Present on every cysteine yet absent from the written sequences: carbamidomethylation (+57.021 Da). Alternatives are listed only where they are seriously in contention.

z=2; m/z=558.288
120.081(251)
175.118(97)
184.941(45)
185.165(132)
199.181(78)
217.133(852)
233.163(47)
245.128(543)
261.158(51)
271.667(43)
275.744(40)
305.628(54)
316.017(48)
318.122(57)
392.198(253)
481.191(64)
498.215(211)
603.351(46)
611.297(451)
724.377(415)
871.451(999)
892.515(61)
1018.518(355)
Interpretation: PFFIIYCR
Confidence in the match: near certain, 99%
Modified residues: only the fixed ones
Molecular formula: C55H78N12O11S
Intensity explained: 89%
Bond coverage: 6 of 7
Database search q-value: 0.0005
Protein: Desmoglein-1 (DSG1, Q02413)
Measured neutral mass: 1114.561 Da
Cleavage: one end was not made by the enzyme
Fragment assignments: 175.12 y1, 498.22 y3, 611.30 y4, 724.38 y5, 871.45 y6, 1018.52 y7, 245.13 b2, 392.20 b3, 318.12 y2-NH3, 481.19 y3-NH3, 217.13 a2, 233.16 internal FI-CO, 261.16 internal FI, 120.08 F immonium

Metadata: Material from Homo sapiens was analysed. Experimental condition: material: skin. Enzymatic digestion was performed using trypsin. Spectra were acquired by HCD fragmentation; the instrument was Orbitrap Exploris 480.